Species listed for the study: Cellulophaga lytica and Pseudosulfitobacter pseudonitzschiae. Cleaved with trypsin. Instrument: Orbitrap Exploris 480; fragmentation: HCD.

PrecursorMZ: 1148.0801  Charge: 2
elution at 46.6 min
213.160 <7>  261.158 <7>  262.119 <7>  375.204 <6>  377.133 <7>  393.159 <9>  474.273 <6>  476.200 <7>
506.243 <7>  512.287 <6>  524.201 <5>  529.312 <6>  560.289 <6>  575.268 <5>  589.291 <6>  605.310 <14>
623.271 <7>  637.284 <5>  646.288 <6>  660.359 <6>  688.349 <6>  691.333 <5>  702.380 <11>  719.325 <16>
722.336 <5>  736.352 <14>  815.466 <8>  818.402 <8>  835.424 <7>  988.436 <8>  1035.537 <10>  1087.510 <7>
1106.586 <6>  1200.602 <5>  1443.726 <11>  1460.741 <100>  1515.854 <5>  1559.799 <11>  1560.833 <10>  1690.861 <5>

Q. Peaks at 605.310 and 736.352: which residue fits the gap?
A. The distance between the peaks is 131.042, which fits the residue mass of methionine (M), 131.040.

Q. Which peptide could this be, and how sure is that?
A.
1. VLFNMMVPEQAGYINDVLNK (99%)

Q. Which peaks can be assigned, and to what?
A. 213.160 (b2), 261.158 (y2), 262.119 (int(FN)), 375.204 (int(LFN)), 377.133 (int(NMM)), 393.159 (int(FNM)), 474.273 (b4), 476.200 (int(NMMV)), 506.243 (int(LFNM)), 524.201 (int(FNMM)), 605.310 (b5), 646.288 (int(PEQAGY)), 702.380 (y6), 719.325 (b6-NH3), 736.352 (b6), 815.466 (y7), 818.402 (b7-NH3), 835.424 (b7), 1035.537 (y9), 1106.586 (y10), 1443.726 (y13-NH3), 1460.741 (y13), 1559.799 (y14), 1690.861 (y15)

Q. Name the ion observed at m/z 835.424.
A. m/z 835.424 represents b7, namely the first 7 residues (VLFNMMV), charge 1+.

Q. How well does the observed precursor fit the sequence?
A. Taking 1148.0792 as the calculated m/z, the error equals +0.8 ppm.

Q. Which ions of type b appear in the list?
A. b2, b4, b5, b6 and b7.

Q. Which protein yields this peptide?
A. DNA-directed RNA polymerase subunit beta' (rpoC, F0RA29, Cellulophaga lytica), residues 595 to 614.